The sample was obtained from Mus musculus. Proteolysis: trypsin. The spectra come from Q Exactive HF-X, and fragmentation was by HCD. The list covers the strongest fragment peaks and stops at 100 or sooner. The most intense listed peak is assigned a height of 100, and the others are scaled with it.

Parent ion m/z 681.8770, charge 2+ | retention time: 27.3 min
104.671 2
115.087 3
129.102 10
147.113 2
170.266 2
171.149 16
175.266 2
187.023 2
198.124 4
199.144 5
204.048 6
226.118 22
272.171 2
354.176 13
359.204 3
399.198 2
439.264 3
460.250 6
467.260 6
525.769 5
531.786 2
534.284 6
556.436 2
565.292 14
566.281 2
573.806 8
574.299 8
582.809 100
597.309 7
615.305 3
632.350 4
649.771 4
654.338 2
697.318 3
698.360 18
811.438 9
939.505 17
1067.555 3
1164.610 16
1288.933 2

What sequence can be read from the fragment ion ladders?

The uncharged mass of the precursor at m/z 681.8770 (2+) is 1361.739 Da.

y ladder, starting at 19.018 for water plus a proton, read from the C-terminus:
y2 272.171: +253.153 = a mass that would fit P + R
y3 359.204: +87.033 = S
y4 460.250: +101.046 = T
y5 597.309: +137.059 = H
y6 698.360: +101.051 = T
y7 811.438: +113.078 = L/I
y8 939.505: +128.067 = Q
y9 1067.555: +128.050 = Q
y10 1164.610: +97.055 = P
Interval from the last y ion to the full peptide (MH+): 198.14 = tentatively V + V

What the steps support is <gap 198.14>PQQLTHTS<gap 253.153>; they leave the rest open. Read L as L or I.

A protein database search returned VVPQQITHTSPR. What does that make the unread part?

- VV: calculated 198.137, observed 198.14
- PR: calculated 253.154, observed 253.153
Peptide mass: 1361.742 Da (calculated).

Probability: 99%
Matched peaks: a2 = 171.149 | int. PQ-CO = 198.124 | b2 = 199.144 | int. PQ = 226.118 | y2 = 272.171 | int. PQQ = 354.176 | y3 = 359.204 | y4 = 460.250 | int. PQQI = 467.260 | y9-NH3²⁺ = 525.769 | y9²⁺ = 534.284 | y10-H2O²⁺ = 573.806 | y10-NH3²⁺ = 574.299 | y10²⁺ = 582.809 | y5 = 597.309 | y11²⁺ = 632.350 | y6 = 698.360 | y7 = 811.438 | y8 = 939.505 | y9 = 1067.555 | y10 = 1164.610